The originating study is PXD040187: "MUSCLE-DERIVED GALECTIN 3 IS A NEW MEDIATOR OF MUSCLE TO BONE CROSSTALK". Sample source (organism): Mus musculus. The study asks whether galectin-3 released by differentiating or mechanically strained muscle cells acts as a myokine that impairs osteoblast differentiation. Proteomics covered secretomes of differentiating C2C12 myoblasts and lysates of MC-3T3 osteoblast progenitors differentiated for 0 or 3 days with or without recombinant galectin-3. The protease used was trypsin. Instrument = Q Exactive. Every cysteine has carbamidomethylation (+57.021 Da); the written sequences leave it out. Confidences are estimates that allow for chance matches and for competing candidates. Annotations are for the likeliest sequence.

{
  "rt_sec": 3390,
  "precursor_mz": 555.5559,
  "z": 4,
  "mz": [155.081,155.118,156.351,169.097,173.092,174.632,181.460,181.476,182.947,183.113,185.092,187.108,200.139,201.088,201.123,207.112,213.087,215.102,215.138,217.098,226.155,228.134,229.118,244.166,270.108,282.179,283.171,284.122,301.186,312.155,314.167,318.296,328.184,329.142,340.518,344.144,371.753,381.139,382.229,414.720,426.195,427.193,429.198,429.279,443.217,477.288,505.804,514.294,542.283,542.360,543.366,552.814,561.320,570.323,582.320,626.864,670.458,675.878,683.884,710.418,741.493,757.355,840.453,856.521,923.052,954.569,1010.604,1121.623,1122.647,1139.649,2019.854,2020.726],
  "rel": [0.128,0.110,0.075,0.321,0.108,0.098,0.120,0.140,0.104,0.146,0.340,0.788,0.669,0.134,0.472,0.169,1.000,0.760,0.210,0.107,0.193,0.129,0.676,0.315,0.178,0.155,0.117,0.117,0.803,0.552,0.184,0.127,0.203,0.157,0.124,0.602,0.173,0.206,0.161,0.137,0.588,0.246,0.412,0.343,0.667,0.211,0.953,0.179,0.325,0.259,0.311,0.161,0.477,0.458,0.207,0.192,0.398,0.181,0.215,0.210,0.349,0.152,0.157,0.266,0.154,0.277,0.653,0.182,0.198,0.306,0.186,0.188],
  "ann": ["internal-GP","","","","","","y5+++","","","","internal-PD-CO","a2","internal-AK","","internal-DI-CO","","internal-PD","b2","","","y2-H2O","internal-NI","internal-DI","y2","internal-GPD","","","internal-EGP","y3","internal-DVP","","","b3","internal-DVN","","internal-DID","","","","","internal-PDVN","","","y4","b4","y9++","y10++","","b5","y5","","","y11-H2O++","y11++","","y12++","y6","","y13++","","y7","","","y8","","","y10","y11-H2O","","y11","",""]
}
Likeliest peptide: VDIDVPDVNIEGPDAKLKGPK
How sure: 95%
PTMs: none
Mass error: +4.5 ppm
Matched intensity: 70%
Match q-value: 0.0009
From protein: AHNAK nucleoprotein (Ahnak, E9Q616)
Precursor neutral mass: 2218.194 Da